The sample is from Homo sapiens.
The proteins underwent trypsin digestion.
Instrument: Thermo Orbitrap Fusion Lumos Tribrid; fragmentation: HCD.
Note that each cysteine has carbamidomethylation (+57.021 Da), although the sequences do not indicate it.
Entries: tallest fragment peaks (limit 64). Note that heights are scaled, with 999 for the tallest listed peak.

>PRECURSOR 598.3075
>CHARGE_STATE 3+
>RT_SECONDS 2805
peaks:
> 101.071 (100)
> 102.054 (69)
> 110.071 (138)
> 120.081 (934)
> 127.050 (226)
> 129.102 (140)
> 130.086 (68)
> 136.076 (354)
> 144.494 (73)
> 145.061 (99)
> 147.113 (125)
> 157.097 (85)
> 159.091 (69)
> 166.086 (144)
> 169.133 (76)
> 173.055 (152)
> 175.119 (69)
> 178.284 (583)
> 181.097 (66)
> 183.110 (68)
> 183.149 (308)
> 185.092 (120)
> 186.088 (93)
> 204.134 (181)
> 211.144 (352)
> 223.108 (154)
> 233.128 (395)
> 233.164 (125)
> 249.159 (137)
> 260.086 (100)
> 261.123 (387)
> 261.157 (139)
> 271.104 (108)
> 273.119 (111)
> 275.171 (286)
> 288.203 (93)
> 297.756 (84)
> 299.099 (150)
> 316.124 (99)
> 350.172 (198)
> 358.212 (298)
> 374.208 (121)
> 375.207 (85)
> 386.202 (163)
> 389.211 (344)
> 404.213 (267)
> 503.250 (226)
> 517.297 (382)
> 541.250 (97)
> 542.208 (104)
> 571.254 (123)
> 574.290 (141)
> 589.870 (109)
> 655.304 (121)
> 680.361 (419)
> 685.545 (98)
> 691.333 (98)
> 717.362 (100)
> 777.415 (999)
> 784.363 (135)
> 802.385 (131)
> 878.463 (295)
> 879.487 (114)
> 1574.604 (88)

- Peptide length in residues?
  17 amino acid residues.

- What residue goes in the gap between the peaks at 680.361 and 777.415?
  The gap is 97.054, which matches proline (P), residue mass 97.053.

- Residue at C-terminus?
  K = lysine.

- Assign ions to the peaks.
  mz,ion
101.071,immonium Q
102.054,immonium E
120.081,immonium F
129.102,y(1)-H2O
130.086,y(1)-NH3
136.076,immonium Y
145.061,a(2)
147.113,y(1)
173.055,b(2)
183.149,internal-PL-CO
186.088,internal-GQ
204.134,y(2)
211.144,internal-PL
233.128,internal-PY-CO
260.086,b(3)
261.123,internal-PY
273.119,internal-SGQ
275.171,y(3)
299.099,b(4)-H2O
358.212,internal-PLF
374.208,internal-PYI
386.202,y(4)-H2O
389.211,y(7)++
404.213,y(4)
503.250,internal-PYIE
517.297,y(5)
574.290,internal-PYIEA
655.304,b(7)
680.361,y(6)
777.415,y(7)
784.363,b(8)-H2O
878.463,y(8)

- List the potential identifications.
  1. GDSGQPLFLTPYIEAGK (very strong, 99%)